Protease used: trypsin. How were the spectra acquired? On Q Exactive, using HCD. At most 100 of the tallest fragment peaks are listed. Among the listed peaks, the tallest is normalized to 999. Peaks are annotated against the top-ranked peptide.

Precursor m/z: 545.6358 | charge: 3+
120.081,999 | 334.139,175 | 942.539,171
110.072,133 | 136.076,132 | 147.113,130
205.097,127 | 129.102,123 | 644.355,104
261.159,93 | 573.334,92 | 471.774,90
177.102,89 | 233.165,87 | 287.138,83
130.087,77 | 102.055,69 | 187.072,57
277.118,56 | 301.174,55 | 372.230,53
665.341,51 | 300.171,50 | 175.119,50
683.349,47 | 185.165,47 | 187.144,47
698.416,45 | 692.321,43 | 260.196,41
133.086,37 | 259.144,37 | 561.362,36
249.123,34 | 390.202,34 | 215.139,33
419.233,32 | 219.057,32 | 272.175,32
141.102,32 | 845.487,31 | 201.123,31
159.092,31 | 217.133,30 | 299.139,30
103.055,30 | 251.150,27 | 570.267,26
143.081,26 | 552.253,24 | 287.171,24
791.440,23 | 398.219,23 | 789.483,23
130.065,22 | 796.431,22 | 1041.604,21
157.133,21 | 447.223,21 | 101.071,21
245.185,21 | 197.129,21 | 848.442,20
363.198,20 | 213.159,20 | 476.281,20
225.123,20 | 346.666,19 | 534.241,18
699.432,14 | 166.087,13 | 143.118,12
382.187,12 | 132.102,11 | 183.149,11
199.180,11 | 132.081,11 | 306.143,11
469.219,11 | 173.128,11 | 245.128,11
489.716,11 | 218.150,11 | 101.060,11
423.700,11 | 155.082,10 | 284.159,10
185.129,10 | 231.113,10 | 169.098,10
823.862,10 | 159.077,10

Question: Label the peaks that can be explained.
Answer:
mz,ion
147.113,y(1)+
260.196,y(2)+
187.144,y(3)++
561.362,y(5)+
698.416,y(6)+
845.487,y(7)+
942.539,y(8)+
471.774,y(8)++
1041.604,y(9)+
205.097,b(2)+
334.139,b(3)+
129.102,y(1)-H2O+
130.087,y(1)-NH3+
177.102,a(2)+
306.143,a(3)+
159.077,GE-CO internal
185.165,LV-CO internal
187.072,GE internal
197.129,VP internal
213.159,LV internal
215.139,TI internal
217.133,PF-CO internal
233.165,FL-CO internal
245.128,PF internal
249.123,EF-CO internal
261.159,FL internal
277.118,EF internal
382.187,PFH internal
390.202,EFL internal
447.223,GEFL internal
469.219,PFHS internal
570.267,PFHST internal
683.349,PFHSTI internal
102.055,imm. E
110.072,imm. H
120.081,imm. F

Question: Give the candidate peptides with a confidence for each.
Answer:
#1 FGEFLVPFHSTILK, 99%

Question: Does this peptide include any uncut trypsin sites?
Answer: No, none.